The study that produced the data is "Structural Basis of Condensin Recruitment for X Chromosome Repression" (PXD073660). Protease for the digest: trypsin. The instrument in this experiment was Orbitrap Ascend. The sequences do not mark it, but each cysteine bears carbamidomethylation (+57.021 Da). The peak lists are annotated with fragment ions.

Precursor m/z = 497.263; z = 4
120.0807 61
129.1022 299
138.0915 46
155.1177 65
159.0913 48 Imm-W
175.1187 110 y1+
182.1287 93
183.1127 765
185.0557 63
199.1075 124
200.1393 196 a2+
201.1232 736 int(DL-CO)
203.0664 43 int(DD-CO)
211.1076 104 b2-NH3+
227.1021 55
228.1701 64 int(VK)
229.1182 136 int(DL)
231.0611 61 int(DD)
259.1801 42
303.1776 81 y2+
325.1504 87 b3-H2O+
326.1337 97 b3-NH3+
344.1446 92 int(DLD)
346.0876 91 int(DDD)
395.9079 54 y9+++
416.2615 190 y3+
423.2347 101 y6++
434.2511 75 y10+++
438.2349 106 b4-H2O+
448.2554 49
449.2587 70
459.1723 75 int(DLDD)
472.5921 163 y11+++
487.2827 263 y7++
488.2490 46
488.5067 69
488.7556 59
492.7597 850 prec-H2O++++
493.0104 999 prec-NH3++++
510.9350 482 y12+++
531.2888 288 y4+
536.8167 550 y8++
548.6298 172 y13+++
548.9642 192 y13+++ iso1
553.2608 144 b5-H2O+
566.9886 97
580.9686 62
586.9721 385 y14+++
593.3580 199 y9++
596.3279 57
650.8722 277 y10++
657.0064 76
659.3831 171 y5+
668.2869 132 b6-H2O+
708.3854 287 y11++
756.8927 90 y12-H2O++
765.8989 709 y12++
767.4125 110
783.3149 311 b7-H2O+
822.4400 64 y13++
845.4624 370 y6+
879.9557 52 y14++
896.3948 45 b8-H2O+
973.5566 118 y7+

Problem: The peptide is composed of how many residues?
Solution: Peptide length = 16 residues.

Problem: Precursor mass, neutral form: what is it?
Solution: Taking the proton mass 1.00728 off the m/z and then multiplying by 4 gives 1985.023 Da.

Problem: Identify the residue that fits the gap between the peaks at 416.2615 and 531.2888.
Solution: For a gap of 115.0273, the match is aspartate (D), with residue mass 115.0269.

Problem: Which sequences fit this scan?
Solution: QVDLDDDIVKWKDIQR (99%)

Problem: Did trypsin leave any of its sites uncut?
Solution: After K10 and K12; 2 in total.

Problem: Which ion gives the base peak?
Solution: The peak at m/z 493.0104 is the ion prec-NH3++++, which here means the whole peptide after loss of ammonia.

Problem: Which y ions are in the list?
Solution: y1, y2, y3, y4, y5, y6, y7, y8, y9, y10, y11, y12, y13 and y14.